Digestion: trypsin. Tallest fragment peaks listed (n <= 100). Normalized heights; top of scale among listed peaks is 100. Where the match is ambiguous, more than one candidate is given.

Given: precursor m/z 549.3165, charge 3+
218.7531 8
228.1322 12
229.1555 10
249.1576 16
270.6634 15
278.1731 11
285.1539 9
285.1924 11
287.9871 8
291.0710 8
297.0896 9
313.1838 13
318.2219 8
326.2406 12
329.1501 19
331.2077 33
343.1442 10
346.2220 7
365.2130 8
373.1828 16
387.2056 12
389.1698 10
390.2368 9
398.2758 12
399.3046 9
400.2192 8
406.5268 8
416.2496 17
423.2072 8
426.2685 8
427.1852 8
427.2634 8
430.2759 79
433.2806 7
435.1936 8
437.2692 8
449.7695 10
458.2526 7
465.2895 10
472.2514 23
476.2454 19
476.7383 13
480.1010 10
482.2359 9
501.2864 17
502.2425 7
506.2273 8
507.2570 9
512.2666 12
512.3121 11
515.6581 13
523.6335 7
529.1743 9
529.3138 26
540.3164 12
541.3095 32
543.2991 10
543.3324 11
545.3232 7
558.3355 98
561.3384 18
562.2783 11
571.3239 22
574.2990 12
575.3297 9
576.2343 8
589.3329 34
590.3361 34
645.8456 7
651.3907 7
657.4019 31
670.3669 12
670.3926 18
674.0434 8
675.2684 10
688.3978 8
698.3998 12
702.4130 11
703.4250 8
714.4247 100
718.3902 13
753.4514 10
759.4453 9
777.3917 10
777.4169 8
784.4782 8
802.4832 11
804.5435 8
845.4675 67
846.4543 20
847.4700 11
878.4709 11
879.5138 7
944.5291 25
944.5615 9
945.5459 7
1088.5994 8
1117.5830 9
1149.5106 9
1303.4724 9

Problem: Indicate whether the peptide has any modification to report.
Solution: None.

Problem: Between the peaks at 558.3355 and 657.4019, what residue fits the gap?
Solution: For a gap of 99.0664, the match is valine (V), with residue mass 99.0684.

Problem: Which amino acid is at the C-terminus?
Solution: Arginine (R).

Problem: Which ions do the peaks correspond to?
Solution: 331.2077 (y3), 430.2759 (y4), 558.3355 (y5), 657.4019 (y6), 714.4247 (y7), 845.4675 (y8), 944.5291 (y9), 529.3138 (y10^2), 476.2454 (b4), 589.3329 (b5), 702.4130 (b6), 1088.5994 (b10), 541.3095 (y5-NH3), 571.3239 (b5-H2O), 249.1576 (a2), 561.3384 (a5), 285.1539 (int(GVQ)), 313.1838 (int(LAQ)), 326.2406 (int(IIV)), 387.2056 (int(VMGV)), 426.2685 (int(LAQI))

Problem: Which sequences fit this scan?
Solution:
- YLAQIIVMGVQVVGR: high

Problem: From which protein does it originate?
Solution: Mitochondrial import inner membrane translocase subunit TIM16 (PAM16, Q9Y3D7), residues 4 to 18 (other genes whose proteins hold it: 1).

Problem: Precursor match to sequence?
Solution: We calculate m/z 549.3201, so the error is -6.6 ppm.